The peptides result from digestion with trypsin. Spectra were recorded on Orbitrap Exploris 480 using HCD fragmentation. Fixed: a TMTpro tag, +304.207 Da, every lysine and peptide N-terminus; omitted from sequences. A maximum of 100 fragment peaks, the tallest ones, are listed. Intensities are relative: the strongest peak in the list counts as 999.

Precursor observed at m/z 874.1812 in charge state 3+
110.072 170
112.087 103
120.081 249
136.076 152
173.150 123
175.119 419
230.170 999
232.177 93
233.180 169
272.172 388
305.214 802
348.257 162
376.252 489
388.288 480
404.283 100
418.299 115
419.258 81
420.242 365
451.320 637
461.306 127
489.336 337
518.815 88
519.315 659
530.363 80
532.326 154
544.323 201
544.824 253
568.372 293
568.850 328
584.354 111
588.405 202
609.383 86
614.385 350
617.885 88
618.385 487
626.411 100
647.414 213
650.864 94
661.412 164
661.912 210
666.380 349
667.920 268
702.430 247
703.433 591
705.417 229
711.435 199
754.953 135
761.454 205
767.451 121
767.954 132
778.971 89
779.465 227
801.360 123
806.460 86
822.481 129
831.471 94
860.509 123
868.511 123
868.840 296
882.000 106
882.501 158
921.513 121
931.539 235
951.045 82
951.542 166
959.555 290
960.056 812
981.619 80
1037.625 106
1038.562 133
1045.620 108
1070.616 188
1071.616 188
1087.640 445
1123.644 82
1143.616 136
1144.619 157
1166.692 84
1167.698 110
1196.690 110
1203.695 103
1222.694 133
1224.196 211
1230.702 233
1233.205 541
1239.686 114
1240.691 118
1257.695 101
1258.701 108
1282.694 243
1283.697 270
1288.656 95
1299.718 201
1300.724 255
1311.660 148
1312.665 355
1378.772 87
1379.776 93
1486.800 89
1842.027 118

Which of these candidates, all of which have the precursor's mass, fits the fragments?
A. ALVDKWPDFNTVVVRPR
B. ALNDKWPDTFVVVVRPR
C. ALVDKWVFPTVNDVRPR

ALVDKWPDFNTVVVRPR, labeled A. Number of matched b and y ions: 14 for A, 5 for B and 10 for C.

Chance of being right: 99%
Peak identities: 112.09 (immonium R-NH3), 120.08 (immonium F), 175.12 (y1), 272.17 (y2), 305.21 (whole tag), 348.26 (a1), 376.25 (b1), 489.34 (b2), 544.32 (y9++), 544.82 (y9++ iso1), 568.37 (b5++), 588.41 (b3), 609.38 (y5-NH3), 626.41 (y5), 661.41 (b6++), 661.91 (b6++ iso1), 703.43 (b4), 767.45 (b8++), 767.95 (b8++ iso1), 831.47 (int. DKWP), 868.51 (precursor-NH3+++), 868.84 (precursor-NH3+++ iso1), 951.05 (y13-NH3++), 951.54 (y13-NH3++ iso1), 959.56 (y13++), 1070.62 (y9-NH3), 1071.62 (y9-NH3 iso1), 1087.64 (y9), 1282.69 (y11-NH3), 1283.70 (y11-NH3 iso1), 1299.72 (y11), 1300.72 (y11 iso1)
Probable co-eluting peptide: NAKDVVVSYYNFYK, charge 3, m/z 874.83; its peaks: 451.32 (y1), 614.39 (y2), 761.45 (y3), 1037.63 (b4), 1038.56 (y5), 1288.66 (y7), 1486.80 (y9)